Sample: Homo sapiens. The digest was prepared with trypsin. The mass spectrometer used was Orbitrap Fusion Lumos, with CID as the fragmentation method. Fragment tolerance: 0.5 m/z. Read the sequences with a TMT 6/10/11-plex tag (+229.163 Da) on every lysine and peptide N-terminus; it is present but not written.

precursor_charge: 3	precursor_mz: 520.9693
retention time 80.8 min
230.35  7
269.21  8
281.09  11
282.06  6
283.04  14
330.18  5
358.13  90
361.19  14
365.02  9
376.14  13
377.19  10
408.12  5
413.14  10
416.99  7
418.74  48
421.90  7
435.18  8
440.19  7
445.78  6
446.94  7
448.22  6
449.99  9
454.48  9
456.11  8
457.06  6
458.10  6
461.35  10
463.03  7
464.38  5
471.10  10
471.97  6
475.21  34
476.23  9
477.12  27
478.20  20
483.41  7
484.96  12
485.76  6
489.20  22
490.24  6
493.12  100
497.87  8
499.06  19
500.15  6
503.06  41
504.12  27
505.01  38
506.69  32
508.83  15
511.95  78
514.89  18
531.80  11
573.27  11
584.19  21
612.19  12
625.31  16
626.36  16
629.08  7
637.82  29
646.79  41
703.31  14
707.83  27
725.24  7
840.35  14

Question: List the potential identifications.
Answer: GLALHDILTEIH - 0.99

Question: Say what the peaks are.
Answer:
418.74 → b6^2+
646.79 → b10^2+
475.21 → b7^2+
637.82 → y11^2+ or b10-H2O^2+
489.20 → y8^2+
584.19 → b4
499.06 → y4
514.89 → precursor-H2O^3+
840.35 → y7
361.19 → b5^2+
703.31 → b11^2+ or b5-H2O
612.19 → y5
573.27 → b9-H2O^2+
531.80 → b8^2+
471.10 → b3
269.21 → y2
725.24 → y6
500.15 → y4 M+1

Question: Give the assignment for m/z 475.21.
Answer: Peak m/z 475.21 -> b7^2+: the first 7 residues (GLALHDI), charge 2+.

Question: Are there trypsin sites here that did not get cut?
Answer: Zero missed sites.

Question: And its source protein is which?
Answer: Replication factor C subunit 5 (RFC5, P40937), residues 274 to 285.